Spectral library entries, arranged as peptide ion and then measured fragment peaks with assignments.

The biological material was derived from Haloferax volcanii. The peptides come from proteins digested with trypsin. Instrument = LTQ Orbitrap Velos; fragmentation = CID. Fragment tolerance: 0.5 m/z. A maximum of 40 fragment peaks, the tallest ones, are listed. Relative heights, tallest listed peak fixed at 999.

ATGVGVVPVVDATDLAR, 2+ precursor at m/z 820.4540
301.11 14
383.35 14
440.28 19
457.23 19
467.22 104 b6-H2O
485.30 69 b6
528.83 13
538.35 23
539.32 19
556.36 44 a7
566.27 295 b7-H2O
584.30 99 b7
646.36 15 y6
706.00 28 y14++
734.31 17
761.38 30 y7
762.46 24
779.62 21
780.50 24 b9
788.70 14
789.62 13
802.24 53
803.09 33
808.14 19
811.29 36
860.37 43 y8
861.49 13
862.61 16
936.22 23
992.59 15
994.49 21 b11
1035.68 17
1036.65 19
1056.59 999 y10
1057.62 159 y10 iso1
1155.65 305 y11
1156.69 53 y11 iso1
1254.81 26 y12
1311.71 104 y13
1312.73 22 y13 iso1
P(correct): 99%